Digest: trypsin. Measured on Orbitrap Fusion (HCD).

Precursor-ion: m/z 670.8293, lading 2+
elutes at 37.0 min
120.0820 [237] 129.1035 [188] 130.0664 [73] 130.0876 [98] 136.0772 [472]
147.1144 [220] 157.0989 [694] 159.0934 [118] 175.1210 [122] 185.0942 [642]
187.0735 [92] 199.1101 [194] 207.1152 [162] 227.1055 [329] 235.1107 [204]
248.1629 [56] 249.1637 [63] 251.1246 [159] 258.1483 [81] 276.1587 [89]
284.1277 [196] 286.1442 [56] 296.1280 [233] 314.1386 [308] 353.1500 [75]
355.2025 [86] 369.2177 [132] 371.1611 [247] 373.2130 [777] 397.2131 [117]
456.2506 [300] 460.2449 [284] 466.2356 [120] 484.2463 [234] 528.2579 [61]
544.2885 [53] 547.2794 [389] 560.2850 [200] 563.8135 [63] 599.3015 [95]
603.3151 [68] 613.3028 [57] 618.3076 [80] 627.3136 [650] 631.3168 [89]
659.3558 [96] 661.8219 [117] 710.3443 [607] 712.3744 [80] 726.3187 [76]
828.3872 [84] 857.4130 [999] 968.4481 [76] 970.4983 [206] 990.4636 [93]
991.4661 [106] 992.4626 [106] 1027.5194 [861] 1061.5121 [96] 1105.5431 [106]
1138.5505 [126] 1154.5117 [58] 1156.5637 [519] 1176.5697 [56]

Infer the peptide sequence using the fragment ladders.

In neutral form, the 2+ precursor at m/z 670.8293 has a mass of 1339.644 Da.

Stepping through the y ions from the C-terminus, beginning from water plus a proton (19.018):
y1 147.1144: +128.0966 = K
y2 276.1587: +129.0443 = E
y3 373.2130: +97.0543 = P
y4 460.2449: +87.0319 = S
y5 547.2794: +87.0345 = S
y6 710.3443: +163.0649 = Y
y7 857.4130: +147.0687 = F
y8 970.4983: +113.0853 = L/I
y9 1027.5194: +57.0211 = G
y10 1156.5637: +129.0443 = E
From the final y ion to the whole peptide (MH+): 184.09 = maybe P + S; order not shown

Start at 1.007 (a proton) and follow the b series from the N-terminus:
b2 185.0942: +184.0869 = maybe P + S; order not shown
b3 314.1386: +129.0444 = E
b4 371.1611: +57.0225 = G
b5 484.2463: +113.0852 = L/I
b6 631.3168: +147.0705 = F
b? 968.4481: +337.1313 = a stretch of undetermined residues
How far from the last b ion to MH+ minus water? 354.19 = a stretch of undetermined residues

Together the steps give (184.0869 Da)EGLFYSSPEK, with each open stretch written as its mass. L is written for L/I.

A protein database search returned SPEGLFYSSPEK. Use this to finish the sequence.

184.0869: SP, 184.085 by calculation
Peptide mass: 1339.630 Da (calculated).

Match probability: 99%
Labelled peaks: y1 = 147.1144, y2 = 276.1587, y3 = 373.2130, y4 = 460.2449, y5 = 547.2794, y6 = 710.3443, y7 = 857.4130, y8 = 970.4983, y9 = 1027.5194, y10 = 1156.5637, y11^2 = 627.3136, b2 = 185.0942, b3 = 314.1386, b4 = 371.1611, b5 = 484.2463, b6 = 631.3168, b9 = 968.4481, y1-H2O = 129.1035, y1-NH3 = 130.0876, y2-H2O = 258.1483, y3-H2O = 355.2025, y10-H2O = 1138.5505, y11-H2O^2 = 618.3076, b3-H2O = 296.1280, b4-H2O = 353.1500, b5-H2O = 466.2356, b6-H2O = 613.3028, a2 = 157.0989, a3 = 286.1442, a5 = 456.2506, p-H2O^2 = 661.8219, internal EG = 187.0735, internal PE-CO = 199.1101, internal PE = 227.1055, internal PEG = 284.1277, internal PEGL = 397.2131, F immonium = 120.0820, Y immonium = 136.0772